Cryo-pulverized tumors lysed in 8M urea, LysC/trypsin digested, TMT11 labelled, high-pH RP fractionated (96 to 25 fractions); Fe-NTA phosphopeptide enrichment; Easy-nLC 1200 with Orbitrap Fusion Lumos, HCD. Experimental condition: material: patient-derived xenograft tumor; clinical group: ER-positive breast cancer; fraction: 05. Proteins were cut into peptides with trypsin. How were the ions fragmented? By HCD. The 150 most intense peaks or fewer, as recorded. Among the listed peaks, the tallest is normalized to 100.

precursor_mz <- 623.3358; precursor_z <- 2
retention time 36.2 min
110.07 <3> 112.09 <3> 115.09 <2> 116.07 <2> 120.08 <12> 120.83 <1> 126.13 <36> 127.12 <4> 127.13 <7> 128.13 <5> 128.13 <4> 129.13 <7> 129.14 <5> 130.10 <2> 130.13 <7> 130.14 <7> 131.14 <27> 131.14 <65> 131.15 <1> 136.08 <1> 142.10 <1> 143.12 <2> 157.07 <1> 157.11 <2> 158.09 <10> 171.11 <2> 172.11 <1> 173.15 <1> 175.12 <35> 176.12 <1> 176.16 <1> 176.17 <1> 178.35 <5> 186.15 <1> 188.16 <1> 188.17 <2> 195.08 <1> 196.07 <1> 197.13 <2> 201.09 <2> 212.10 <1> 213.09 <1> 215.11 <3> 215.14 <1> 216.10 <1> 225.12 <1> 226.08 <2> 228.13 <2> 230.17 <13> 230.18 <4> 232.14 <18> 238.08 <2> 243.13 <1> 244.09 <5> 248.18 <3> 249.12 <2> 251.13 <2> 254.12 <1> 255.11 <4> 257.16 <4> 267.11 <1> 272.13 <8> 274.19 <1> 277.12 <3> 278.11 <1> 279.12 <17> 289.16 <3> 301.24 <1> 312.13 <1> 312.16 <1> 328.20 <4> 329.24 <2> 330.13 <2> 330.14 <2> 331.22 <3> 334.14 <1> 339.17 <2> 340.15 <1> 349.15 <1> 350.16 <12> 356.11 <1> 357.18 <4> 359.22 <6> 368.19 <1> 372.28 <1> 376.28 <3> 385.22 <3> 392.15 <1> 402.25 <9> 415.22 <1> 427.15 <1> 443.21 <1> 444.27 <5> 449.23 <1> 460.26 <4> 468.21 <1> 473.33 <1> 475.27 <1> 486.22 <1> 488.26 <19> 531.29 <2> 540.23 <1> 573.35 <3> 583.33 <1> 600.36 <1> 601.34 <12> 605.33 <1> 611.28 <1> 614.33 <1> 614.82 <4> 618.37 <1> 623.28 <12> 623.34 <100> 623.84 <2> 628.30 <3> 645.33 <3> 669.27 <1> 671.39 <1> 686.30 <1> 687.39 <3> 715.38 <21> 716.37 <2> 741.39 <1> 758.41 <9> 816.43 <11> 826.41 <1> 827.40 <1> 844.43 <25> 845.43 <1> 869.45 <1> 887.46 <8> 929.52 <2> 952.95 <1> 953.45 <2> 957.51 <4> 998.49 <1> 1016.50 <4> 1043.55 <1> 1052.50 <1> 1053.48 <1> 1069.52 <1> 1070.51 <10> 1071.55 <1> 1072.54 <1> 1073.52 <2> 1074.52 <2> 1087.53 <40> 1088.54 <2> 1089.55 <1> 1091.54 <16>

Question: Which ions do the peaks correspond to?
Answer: 175.12 y1+, 289.16 y2+, 402.25 y3+, 531.29 y4+, 645.33 y5+, 758.41 y6+, 887.46 y7+, 359.22 b1+, 488.26 b2+, 601.34 b3+, 715.38 b4+, 844.43 b5+, 957.51 b6+, 1071.55 b7+, 157.11 y1-H2O+, 158.09 y1-NH3+, 272.13 y2-NH3+, 385.22 y3-NH3+, 628.30 y5-NH3+, 741.39 y6-NH3+, 869.45 y7-H2O+, 583.33 b3-H2O+, 826.41 b5-H2O+, 827.40 b5-NH3+, 331.22 a1+, 460.26 a2+, 573.35 a3+, 687.39 a4+, 816.43 a5+, 929.52 a6+, 1043.55 a7+, 614.33 precursor-H2O++, 614.82 precursor-NH3++, 623.34 precursor++, 215.14 internal EI-CO, 216.10 internal NE-CO, 225.12 internal EI-H2O, 226.08 internal NE-H2O, 228.13 internal IN, 243.13 internal EI, 244.09 internal NE, 339.17 internal EIN-H2O, 357.18 internal EIN, 486.22 internal EINE, 112.09 Imm-R-NH3, 230.17 whole tag, 126.13 tag reporter, 127.12 tag reporter, 127.13 tag reporter, 128.13 tag reporter, 128.13 tag reporter, 129.13 tag reporter, 129.14 tag reporter, 130.13 tag reporter, 130.14 tag reporter, 131.14 tag reporter, 131.14 tag reporter, 131.15 tag reporter, 176.12 y1+ 13C, 623.84 precursor++ 13C, 845.43 b5+ 13C

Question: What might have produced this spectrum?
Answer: [TMT6plex]-EEINELNR
Conf.: near certain

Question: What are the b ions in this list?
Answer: b1, b2, b3, b4, b5, b6 and b7.

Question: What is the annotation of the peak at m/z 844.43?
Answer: Ion: b5+. m/z: 844.43. Corresponds to the first 5 residues (EEINE), charge 1+.

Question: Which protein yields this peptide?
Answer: Keratin, type II cuticular Hb3 (KRT83, P78385, Homo sapiens), residues 325 to 332 (other genes whose proteins hold it: 9).